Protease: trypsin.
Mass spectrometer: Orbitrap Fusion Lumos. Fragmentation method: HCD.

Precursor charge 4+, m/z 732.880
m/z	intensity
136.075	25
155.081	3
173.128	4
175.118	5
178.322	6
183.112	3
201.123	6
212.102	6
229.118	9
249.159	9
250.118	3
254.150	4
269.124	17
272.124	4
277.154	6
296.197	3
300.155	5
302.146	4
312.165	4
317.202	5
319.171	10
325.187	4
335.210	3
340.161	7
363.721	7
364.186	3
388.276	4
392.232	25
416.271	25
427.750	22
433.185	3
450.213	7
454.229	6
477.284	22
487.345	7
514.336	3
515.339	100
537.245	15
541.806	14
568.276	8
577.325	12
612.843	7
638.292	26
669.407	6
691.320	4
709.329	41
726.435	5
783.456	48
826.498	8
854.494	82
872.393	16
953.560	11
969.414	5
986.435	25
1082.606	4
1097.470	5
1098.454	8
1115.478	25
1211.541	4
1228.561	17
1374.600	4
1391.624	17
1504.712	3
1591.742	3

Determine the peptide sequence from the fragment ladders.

A neutral mass of 2927.491 Da follows from the precursor at m/z 732.880 with charge 4+.

y ions read from the C-terminal end; the starting point is water plus a proton (19.018):
y1 175.118: +156.100 = R
y3 319.171: +144.053 = a gap (could be G + S, in either order)
y4 450.213: +131.042 = M
y5 537.245: +87.032 = S
y6 638.292: +101.047 = T
y7 709.329: +71.037 = A
y8 872.393: +163.064 = Y
y9 986.435: +114.042 = N
y10 1115.478: +129.043 = E
y11 1228.561: +113.083 = L/I
y12 1391.624: +163.063 = Y
y13 1504.712: +113.088 = L/I
y14 1591.742: +87.030 = S
The gap from the last y ion to the whole peptide (MH+) is 1336.76, which corresponds to a gap (residues unknown)

Take a proton (1.007) as the start and read the b series from the N-terminus:
b1 317.202: +316.195 = S with the terminal +229.16
b2 416.271: +99.069 = V
b3 515.339: +99.068 = V
b5 669.407: +154.068 = a gap (could be G + P, in either order)
b6 726.435: +57.028 = G
b7 783.456: +57.021 = G
b8 854.494: +71.038 = A
b9 953.560: +99.066 = V
b10 1082.606: +129.046 = E

Given the precursor mass, the b ion at 1082.606 and the y ion at 1591.742 break bonds that are 255.16 apart: a gap (could be R + V, in either order)

Putting the steps together: [+229.1629]-SVV[gap 154.068]GGAVE[gap 255.16]SLYLENYATSM[gap 144.053]R. This is not a full sequence. Any L could be I.

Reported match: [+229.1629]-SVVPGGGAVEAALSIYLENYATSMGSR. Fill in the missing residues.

Gap 154.068 -> PG (154.074)
Gap 255.16 -> AAL (255.158)
Gap 144.053 -> GS (144.053)
Its calculated mass is 2927.490 Da, and the precursor gives 2927.491.

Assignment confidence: very high
Explained peaks:
175.118  y1
319.171  y3
450.213  y4
537.245  y5
269.124  y5²⁺
638.292  y6
709.329  y7
872.393  y8
986.435  y9
1115.478  y10
1228.561  y11
1391.624  y12
1504.712  y13
1591.742  y14
317.202  b1
416.271  b2
515.339  b3
669.407  b5
726.435  b6
783.456  b7
854.494  b8
953.560  b9
1082.606  b10
302.146  y3-NH3
433.185  y4-NH3
691.320  y7-H2O
969.414  y9-NH3
1097.470  y10-H2O
1098.454  y10-NH3
1211.541  y11-NH3
1374.600  y12-NH3
388.276  a2
487.345  a3
826.498  a8
155.081  PG internal
173.128  LS-CO internal
183.112  LS-H2O internal
201.123  LS internal
212.102  PGG internal
229.118  VE internal
249.159  IY-CO internal
254.150  VPG internal
272.124  EAA internal
277.154  IY internal
296.197  VVP internal
300.155  AVE internal
340.161  PGGGA internal
364.186  SIY internal
136.075  imm Y